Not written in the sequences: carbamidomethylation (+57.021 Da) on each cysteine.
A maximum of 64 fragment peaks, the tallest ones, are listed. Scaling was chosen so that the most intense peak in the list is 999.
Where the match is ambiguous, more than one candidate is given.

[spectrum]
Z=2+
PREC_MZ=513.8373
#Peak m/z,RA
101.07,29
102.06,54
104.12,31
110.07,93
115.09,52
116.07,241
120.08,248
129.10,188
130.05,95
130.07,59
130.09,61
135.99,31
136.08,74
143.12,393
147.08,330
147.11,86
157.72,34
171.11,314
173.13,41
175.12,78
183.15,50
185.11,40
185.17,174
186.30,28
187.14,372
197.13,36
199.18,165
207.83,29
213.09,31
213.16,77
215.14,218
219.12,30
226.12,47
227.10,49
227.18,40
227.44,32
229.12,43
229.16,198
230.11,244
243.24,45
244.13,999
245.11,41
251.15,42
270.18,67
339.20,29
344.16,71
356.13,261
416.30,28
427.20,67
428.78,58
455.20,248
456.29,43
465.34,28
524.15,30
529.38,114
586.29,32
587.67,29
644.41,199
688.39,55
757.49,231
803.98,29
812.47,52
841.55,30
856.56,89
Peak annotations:
147.11	y(1)
416.30	y(3)
529.38	y(4)
644.41	y(5)
757.49	y(6)
856.56	y(7)
428.78	y(7)²⁺
171.11	b(2)
270.18	b(3)
129.10	y(1)-H2O
130.09	y(1)-NH3
143.12	a(2)
Top hit: AVVLDLLRK 0.99
Error: +0.3 ppm
Bonds covered: 6 of 8
Source protein: Acetyl-CoA carboxylase 2 (Acacb, E9Q4Z2)
Protein positions: 1118-1126
Taxon: Mus musculus
Observed mass: 1025.660 Da
Stretches of unproven order: A1-V2, L7-R8

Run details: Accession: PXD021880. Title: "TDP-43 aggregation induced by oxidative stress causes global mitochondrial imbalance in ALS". Sample species: Mus musculus. Protease used: trypsin. The instrument in this experiment was Q Exactive HF. The software merged each recognised isotope cluster into one peak at charge 1.